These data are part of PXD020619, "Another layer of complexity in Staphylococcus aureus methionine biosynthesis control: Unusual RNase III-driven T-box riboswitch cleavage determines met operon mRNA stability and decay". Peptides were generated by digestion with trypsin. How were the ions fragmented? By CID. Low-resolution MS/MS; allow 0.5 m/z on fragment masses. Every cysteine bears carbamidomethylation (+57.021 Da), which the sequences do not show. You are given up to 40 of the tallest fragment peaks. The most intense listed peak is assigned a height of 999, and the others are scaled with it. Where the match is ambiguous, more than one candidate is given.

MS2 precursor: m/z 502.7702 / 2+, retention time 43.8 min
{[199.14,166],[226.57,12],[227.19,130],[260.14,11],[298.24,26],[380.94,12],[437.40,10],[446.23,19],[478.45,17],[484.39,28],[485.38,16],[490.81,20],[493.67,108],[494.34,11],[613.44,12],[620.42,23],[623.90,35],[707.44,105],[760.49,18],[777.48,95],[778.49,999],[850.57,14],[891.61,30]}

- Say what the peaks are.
  m/z 620.42: y5
m/z 707.44: y6
m/z 778.49: y7
m/z 891.61: y8
m/z 227.19: b2
m/z 298.24: b3
m/z 850.57: b8
m/z 760.49: y7-18
m/z 199.14: a2
m/z 493.67: p-18^2+

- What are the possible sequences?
  IIASCSFAK(+8.01) [99%]

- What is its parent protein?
  Acetyltransferase, GNAT family protein (NWMN_2419, A0A0H3KAG0), residues 74 to 82.

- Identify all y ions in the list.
  y5, y6, y7 and y8.